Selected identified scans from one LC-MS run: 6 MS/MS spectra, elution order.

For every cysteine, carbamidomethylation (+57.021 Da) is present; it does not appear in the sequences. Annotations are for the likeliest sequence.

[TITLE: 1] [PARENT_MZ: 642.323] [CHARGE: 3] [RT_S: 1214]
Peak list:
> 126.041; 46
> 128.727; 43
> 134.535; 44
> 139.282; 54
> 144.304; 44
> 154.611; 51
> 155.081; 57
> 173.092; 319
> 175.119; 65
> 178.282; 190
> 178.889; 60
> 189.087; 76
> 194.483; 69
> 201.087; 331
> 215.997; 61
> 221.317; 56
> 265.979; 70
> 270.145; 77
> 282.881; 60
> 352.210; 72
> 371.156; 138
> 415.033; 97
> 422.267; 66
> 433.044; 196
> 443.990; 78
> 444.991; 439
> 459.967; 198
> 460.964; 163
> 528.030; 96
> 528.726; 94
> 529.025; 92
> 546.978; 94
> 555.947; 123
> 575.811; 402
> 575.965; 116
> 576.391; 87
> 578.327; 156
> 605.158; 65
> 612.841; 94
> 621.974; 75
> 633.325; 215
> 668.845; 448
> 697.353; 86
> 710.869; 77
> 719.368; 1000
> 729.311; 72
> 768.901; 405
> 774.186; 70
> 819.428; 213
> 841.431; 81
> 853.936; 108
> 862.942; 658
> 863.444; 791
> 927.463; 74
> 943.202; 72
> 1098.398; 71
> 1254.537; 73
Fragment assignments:
y1: 175.119
y10 2+: 575.811
y11 2+: 633.325
y12 2+: 668.845
y13 2+: 719.368
y14 2+: 768.901
y15 2+: 819.428
y16 2+: 862.942
y17 2+: 927.463
b2: 201.087
y16-H2O 2+: 853.936
b4-H2O: 371.156
a2: 173.092
internal ST: 189.087
y16 2+ 13C: 863.444
Candidates, best first:
1. AESTVTADSKLTSSDTRR	high, 99%
PTMs: none; Stretches of unproven order: S9-R17

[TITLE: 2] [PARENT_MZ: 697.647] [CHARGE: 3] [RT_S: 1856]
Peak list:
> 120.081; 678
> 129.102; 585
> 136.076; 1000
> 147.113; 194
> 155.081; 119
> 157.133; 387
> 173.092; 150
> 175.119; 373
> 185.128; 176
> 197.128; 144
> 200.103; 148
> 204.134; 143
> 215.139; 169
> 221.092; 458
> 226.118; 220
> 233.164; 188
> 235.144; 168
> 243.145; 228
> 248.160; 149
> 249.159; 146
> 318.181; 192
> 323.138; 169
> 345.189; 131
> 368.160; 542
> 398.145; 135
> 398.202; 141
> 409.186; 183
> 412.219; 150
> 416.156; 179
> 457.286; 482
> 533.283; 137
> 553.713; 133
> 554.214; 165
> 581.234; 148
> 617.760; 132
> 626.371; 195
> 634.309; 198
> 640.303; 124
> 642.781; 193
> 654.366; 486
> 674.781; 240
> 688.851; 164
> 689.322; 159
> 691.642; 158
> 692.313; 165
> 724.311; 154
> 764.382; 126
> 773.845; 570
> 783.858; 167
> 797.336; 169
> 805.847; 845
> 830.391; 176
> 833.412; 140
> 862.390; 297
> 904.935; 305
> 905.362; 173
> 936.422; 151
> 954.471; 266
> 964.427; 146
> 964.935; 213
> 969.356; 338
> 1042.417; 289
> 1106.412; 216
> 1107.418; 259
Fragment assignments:
y1: 175.119
y3: 409.186
y5: 581.234
y9: 969.356
y10: 1106.412
y10 2+: 553.713
y11 2+: 617.760
y12 2+: 674.781
y13 2+: 724.311
y14 2+: 805.847
y15 2+: 862.390
y17 2+: 964.427
b2: 221.092
b3: 368.160
y3-CH4SO: 345.189
y9-CH4SO: 905.362
y10-CH4SO: 1042.417
y12-CH4SO 2+: 642.781
y13-CH4SO 2+: 692.313
y14-CH4SO 2+: 773.845
y14-NH3 2+: 797.336
y15-CH4SO 2+: 830.391
parent-H2O 3+: 691.642
internal GFI: 318.181
Imm-F: 120.081
Imm-Y: 136.076
y10 2+ 13C: 554.214
y17 2+ 13C: 964.935
y10 13C: 1107.418
Candidates, best first:
1. YGFIYVNKHDDGTGDM(+15.99)SR	high, 99%
PTMs: oxidation on M16; Stretches of unproven order: D10-T13, G14-D15, M16-S17

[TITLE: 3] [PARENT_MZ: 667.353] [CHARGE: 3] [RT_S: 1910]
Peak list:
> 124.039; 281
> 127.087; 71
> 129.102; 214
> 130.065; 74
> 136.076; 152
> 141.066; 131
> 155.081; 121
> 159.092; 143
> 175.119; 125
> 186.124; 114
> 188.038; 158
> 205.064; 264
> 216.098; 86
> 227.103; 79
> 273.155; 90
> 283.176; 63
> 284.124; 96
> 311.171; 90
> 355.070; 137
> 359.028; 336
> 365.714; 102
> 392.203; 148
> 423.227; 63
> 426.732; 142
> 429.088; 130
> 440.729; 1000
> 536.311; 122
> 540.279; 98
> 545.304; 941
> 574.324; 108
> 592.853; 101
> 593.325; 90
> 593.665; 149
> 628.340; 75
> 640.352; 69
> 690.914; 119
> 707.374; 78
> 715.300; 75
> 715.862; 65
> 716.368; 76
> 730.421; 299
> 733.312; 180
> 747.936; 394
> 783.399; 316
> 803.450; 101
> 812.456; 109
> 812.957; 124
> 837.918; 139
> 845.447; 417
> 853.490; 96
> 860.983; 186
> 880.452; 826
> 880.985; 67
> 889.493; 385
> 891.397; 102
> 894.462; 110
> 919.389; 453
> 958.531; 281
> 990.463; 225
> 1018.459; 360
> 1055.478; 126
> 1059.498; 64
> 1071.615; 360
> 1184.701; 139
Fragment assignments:
y1: 175.119
y5: 545.304
y5 2+: 273.155
y7: 730.421
y7 2+: 365.714
y8: 845.447
y8 2+: 423.227
y9: 958.531
y10: 1071.615
y10 2+: 536.311
y11: 1184.701
y11 2+: 592.853
b2: 205.064
y13-H2O 2+: 690.914
y14-H2O 2+: 747.936
y15-H2O 2+: 812.456
y16-H2O 2+: 860.983
y17-H2O 2+: 889.493
b2-CH4SO: 141.066
internal GKP: 283.176
internal GPE: 284.124
y15-H2O 2+ 13C: 812.957
Candidates, best first:
1. GM(+15.99)GPENTLILIDGKPVSSR	fairly high, 90%
PTMs: oxidation on M2; Stretches of unproven order: G1-M2, G3-L8, G13-K14, P15-S18

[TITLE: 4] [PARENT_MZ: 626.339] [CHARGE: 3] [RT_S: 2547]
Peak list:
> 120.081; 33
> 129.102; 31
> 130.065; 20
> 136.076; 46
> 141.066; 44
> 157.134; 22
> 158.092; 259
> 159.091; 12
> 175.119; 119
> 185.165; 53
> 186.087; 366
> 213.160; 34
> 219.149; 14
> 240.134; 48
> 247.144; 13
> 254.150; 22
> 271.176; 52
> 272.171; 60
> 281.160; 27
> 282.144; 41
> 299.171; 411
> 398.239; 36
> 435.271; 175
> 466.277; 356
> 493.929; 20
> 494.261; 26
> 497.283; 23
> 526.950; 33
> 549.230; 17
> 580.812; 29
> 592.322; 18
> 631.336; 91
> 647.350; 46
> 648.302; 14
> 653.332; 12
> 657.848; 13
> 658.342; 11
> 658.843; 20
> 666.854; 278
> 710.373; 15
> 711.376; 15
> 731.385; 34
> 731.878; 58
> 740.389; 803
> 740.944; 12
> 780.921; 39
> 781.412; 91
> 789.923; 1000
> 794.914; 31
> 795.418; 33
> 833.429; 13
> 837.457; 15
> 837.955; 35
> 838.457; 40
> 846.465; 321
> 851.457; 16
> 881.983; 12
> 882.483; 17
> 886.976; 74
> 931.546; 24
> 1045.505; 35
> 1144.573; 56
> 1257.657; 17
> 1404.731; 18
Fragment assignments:
y1: 175.119
y3: 435.271
y5: 647.350
y7: 931.546
y7 2+: 466.277
y9 2+: 580.812
y10 2+: 631.336
y11 2+: 666.854
y12 2+: 740.389
y13 2+: 789.923
y13 3+: 526.950
y14 2+: 846.465
y15 2+: 881.983
b2: 186.087
b3: 299.171
b4: 398.239
y11-H2O 2+: 657.848
y11-NH3 2+: 658.342
y12-H2O 2+: 731.385
y12-NH3 2+: 731.878
y13-H2O 2+: 780.921
y13-NH3 2+: 781.412
y14-H2O 2+: 837.457
y14-NH3 2+: 837.955
b3-H2O: 281.160
b3-NH3: 282.144
a2: 158.092
a3: 271.176
internal IV-CO: 185.165
internal IV: 213.160
internal VF-CO: 219.149
internal VF: 247.144
internal DKRP: 497.283
Imm-F: 120.081
y14-NH3 2+ 13C: 838.457
y15 2+ 13C: 882.483
Candidates, best first:
1. NAIVFATNDKRPDFLR	high, 99%
PTMs: none; Stretches of unproven order: N8-D9, K10-R11, P12-D13, F14-L15

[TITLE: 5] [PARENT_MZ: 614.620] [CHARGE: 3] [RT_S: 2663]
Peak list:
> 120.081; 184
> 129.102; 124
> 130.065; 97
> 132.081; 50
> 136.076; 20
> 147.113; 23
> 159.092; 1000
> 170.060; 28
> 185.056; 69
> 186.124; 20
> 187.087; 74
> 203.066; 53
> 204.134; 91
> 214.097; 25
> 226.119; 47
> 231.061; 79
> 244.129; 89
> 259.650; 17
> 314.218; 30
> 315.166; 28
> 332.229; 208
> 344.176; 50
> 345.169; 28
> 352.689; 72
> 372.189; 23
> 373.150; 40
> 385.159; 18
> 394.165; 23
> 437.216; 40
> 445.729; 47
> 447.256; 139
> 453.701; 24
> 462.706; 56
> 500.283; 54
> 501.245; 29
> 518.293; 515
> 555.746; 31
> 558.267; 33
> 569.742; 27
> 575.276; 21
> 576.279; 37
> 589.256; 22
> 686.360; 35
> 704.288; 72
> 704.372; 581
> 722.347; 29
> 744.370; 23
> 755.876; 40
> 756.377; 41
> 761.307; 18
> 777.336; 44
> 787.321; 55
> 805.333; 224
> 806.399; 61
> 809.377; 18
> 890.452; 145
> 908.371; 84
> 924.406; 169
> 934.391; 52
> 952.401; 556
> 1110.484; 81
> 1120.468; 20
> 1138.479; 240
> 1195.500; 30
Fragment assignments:
y1: 147.113
y2: 204.134
y3: 332.229
y4: 447.256
y5: 518.293
y5 2+: 259.650
y6: 704.372
y6 2+: 352.689
y7: 890.452
y7 2+: 445.729
y12 2+: 755.876
y13 2+: 806.399
y14 3+: 576.279
b2: 231.061
b5: 589.256
b6: 704.288
b7: 805.333
b8: 952.401
b9: 1138.479
b9 2+: 569.742
y1-H2O: 129.102
y2-H2O: 186.124
y3-H2O: 314.218
y5-H2O: 500.283
y6-H2O: 686.360
y6-NH3 2+: 344.176
y7-NH3 2+: 437.216
b7-H2O: 787.321
b7-H2O 2+: 394.165
b8-H2O: 934.391
b9-H2O: 1120.468
a2: 203.066
a7: 777.336
a8: 924.406
a9: 1110.484
internal DK: 244.129
internal ADK: 315.166
internal ADKG: 372.189
internal WAD: 373.150
internal WADK: 501.245
Imm-F: 120.081
Imm-W: 159.092
y12 2+ 13C: 756.377
Candidates, best first:
1. DDTTRDTFWWADKGK	high, 99%
PTMs: none; Stretches of unproven order: T4-R5

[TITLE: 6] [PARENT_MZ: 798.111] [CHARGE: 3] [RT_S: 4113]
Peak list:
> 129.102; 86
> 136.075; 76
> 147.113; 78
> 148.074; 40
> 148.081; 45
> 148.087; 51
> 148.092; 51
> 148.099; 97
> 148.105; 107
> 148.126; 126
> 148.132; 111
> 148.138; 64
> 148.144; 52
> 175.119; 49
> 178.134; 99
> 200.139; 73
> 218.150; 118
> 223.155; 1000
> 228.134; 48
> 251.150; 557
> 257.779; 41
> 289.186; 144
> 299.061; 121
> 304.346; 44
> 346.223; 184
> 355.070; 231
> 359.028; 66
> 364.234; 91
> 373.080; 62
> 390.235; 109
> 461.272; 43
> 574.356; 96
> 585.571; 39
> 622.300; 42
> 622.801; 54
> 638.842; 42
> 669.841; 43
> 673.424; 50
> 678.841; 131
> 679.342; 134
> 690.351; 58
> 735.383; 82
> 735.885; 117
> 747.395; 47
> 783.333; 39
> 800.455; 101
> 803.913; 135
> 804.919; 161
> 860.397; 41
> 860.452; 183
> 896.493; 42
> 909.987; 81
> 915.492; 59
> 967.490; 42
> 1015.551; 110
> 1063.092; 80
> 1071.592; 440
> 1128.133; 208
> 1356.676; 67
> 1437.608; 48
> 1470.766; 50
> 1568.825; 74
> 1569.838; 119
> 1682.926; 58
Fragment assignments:
y1: 147.113
y2: 218.150
y3: 289.186
y4: 390.235
y5: 461.272
y6: 574.356
y7: 673.424
y15 2+: 800.455
y20 2+: 1071.592
y21 2+: 1128.133
b2: 251.150
b3: 364.234
b12 2+: 690.351
b14 2+: 803.913
b15 2+: 860.452
b16 2+: 909.987
y1-H2O: 129.102
y2-H2O: 200.139
b3-H2O: 346.223
a2: 223.155
internal IN: 228.134
Candidates, best first:
1. HIISINDLSRDDLNLVLATAAK	high, 99%
PTMs: none; Stretches of unproven order: S4-D7, L8-D12, L13-N14

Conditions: The sample was taken from Escherichia coli. The protease here was trypsin. The spectra were recorded on Orbitrap Fusion Lumos.